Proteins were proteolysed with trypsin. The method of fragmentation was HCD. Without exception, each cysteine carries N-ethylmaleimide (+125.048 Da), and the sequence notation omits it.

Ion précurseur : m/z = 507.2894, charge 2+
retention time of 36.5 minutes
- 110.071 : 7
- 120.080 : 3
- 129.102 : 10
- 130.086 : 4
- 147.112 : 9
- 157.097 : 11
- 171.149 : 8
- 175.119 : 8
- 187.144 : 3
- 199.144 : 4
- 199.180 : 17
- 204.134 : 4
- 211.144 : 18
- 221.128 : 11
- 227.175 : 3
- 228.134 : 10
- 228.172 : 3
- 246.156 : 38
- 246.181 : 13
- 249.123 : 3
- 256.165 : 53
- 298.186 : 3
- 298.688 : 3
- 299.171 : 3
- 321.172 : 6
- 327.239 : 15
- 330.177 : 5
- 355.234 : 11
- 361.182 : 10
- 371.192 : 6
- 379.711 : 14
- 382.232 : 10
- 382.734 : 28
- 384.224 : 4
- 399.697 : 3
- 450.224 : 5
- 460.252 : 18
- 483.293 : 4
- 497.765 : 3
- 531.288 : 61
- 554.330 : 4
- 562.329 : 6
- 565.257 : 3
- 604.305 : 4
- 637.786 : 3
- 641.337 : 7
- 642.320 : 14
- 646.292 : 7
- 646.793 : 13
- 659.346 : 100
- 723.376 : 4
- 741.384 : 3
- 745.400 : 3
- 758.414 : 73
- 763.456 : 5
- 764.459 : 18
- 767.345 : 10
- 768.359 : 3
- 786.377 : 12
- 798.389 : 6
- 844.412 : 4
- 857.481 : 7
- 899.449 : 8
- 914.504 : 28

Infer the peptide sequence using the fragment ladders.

Taking the precursor at m/z 507.2894 with its charge of 2+, we get a neutral mass of 1012.564 Da.

y series, C-terminal end first, starting from the mass of water plus a proton (19.018):
y1 175.119: +156.101 = R
y2 246.156: +71.037 = A
y3 361.182: +115.026 = D
y4 460.252: +99.070 = V
y5 531.288: +71.036 = A
y6 659.346: +128.058 = Q
y7 758.414: +99.068 = V
y8 857.481: +99.067 = V
y9 914.504: +57.023 = G
From the final y ion to the full peptide (MH+): 99.07 = V

The b-ion series, read from the N-terminus, with a start of 1.007 (one proton):
b? 157.097: +156.090 = a gap (could be R, or G + V, in either order)
b? 256.165: +99.068 = V
b? 355.234: +99.069 = V
b? 483.293: +128.059 = Q
b? 554.330: +71.037 = A

The match is VGVVQAVDAR (calculated mass 1012.567 Da).

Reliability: secure
Peaks accounted for:
- a2, 129.102
- b2, 157.097
- VV-CO internal, 171.149
- y1, 175.119
- VV internal, 199.144
- VQ internal, 228.134
- a3, 228.172
- y2, 246.156
- b3, 256.165
- VQA internal, 299.171
- y6-H2O²⁺, 321.172
- a4, 327.239
- y6²⁺, 330.177
- b4, 355.234
- y3, 361.182
- y7²⁺, 379.711
- GVVQ internal, 384.224
- y4, 460.252
- b5, 483.293
- y5, 531.288
- b6, 554.330
- y6-H2O, 641.337
- y6-NH3, 642.320
- y6, 659.346
- y7-NH3, 741.384
- y7, 758.414
- y8, 857.481
- y9, 914.504